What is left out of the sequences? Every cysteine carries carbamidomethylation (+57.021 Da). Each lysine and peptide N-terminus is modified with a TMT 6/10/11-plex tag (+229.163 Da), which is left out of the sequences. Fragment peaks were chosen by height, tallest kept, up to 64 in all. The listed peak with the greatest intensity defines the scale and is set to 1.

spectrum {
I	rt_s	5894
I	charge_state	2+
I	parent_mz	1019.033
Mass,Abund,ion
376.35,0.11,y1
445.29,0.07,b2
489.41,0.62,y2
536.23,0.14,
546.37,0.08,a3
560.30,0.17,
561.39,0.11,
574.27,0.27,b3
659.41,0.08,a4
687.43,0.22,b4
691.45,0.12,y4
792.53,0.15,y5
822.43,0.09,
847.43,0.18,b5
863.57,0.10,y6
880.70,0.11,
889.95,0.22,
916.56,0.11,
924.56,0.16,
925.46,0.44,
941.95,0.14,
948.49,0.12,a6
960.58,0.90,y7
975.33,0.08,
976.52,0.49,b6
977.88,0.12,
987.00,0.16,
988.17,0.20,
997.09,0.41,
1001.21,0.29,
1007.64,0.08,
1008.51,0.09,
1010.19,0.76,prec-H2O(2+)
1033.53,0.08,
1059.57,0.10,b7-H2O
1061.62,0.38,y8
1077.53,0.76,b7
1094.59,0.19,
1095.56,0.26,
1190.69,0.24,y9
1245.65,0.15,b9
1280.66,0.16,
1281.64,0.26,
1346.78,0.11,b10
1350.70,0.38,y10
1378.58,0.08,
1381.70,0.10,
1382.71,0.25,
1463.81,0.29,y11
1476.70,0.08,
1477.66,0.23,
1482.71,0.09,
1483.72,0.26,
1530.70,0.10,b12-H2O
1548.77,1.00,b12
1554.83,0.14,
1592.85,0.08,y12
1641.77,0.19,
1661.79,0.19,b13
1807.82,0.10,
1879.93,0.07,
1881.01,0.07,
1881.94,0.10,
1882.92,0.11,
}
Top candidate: NTELCETPATSDIK
Conf.: 99%
Also possible: none in contention
Elemental formula: C80[13C]8H147N19[15N]2O31S | Calculated monoisotopic mass: 2036.0502 Da | Share of listed intensity explained: 58% | Cleavages seen: 11 of 13 | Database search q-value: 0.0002 | Taxon: Mus musculus | Neutral mass: 2036.051 Da

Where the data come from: Sample origin: Mus musculus. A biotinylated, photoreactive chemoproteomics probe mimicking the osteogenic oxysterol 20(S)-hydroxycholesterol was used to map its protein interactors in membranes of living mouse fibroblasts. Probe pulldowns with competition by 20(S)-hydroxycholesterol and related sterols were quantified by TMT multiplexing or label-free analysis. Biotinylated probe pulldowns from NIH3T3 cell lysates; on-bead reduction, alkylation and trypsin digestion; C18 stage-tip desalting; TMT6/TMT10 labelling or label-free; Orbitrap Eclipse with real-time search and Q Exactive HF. Digestion: trypsin. Fragmented using CID. Expect fragment mass errors of up to 0.5 m/z.